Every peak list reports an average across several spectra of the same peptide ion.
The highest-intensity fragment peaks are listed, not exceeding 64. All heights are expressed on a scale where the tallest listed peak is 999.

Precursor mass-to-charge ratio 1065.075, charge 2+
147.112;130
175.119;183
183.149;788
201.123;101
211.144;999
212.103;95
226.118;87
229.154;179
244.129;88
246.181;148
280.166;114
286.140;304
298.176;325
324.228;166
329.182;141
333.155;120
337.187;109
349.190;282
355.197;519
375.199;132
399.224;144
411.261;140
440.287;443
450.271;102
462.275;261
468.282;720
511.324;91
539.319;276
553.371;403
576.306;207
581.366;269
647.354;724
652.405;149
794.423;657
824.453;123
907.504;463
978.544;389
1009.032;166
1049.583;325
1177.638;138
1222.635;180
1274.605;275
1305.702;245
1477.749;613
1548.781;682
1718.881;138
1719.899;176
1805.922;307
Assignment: IPISGIAGDQQAALFGQLCVK (confidence 99%)
Mods: none
Calculated mass: 2128.1351 Da
Cleavages seen: 17 of 20
Protein: Glycerol kinase (glpK, P0A6F3)
Organism: Escherichia coli
Marked peaks:
y1 147.112
a2 183.149
internal IS 201.123
b2 211.144
y2-NH3 229.154
y2 246.181
internal PIS-H2O 280.166
internal PIS 298.176
b3 324.228
internal SGIA 329.182
internal FGQ 333.155
y3 349.190
internal PISG 355.197
b4 411.261
a5 440.287
b5-H2O 450.271
y4 462.275
b5 468.282
internal PISGIA 539.319
a6 553.371
b6 581.366
y6 647.354
b7 652.405
y7 794.423
b9 824.453
y8 907.504
y9 978.544
y10 1049.583
y11 1177.638
b13 1222.635
y12 1305.702
y14 1477.749
y15 1548.781
y17 1718.881
y17 iso1 1719.899
y18 1805.922

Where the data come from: Biological source: Escherichia coli. Ions fragmented via HCD.